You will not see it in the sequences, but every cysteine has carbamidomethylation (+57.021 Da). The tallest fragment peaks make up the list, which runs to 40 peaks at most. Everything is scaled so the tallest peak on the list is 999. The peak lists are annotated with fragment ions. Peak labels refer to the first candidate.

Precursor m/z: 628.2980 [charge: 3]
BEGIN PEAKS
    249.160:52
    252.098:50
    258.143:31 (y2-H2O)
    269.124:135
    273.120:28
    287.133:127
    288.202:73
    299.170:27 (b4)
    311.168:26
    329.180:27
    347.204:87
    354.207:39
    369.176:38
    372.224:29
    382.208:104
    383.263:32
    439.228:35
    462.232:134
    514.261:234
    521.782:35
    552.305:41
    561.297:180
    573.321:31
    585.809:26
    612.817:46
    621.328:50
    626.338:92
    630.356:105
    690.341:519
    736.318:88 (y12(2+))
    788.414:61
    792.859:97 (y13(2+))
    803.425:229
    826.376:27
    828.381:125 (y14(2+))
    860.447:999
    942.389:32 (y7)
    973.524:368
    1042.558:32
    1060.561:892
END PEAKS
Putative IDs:
* GGIALSEALEHCTHMEK (0.90)
Modifications: only the fixed ones | Mass error: +0.5 ppm | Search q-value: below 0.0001 | Observed mass: 1881.872 Da | Order not shown by the fragments: G1-I3, S6-E10, H11-K17

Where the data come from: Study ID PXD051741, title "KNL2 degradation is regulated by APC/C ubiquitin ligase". The analysed material came from Arabidopsis thaliana. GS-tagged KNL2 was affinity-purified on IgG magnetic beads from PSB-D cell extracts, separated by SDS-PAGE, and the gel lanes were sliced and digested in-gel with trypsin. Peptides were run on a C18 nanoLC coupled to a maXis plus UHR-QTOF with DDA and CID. Recorded for this sample: extract: IgG bead affinity purification, in-gel tryptic digest. Digestion protease: trypsin. Spectra from maXis.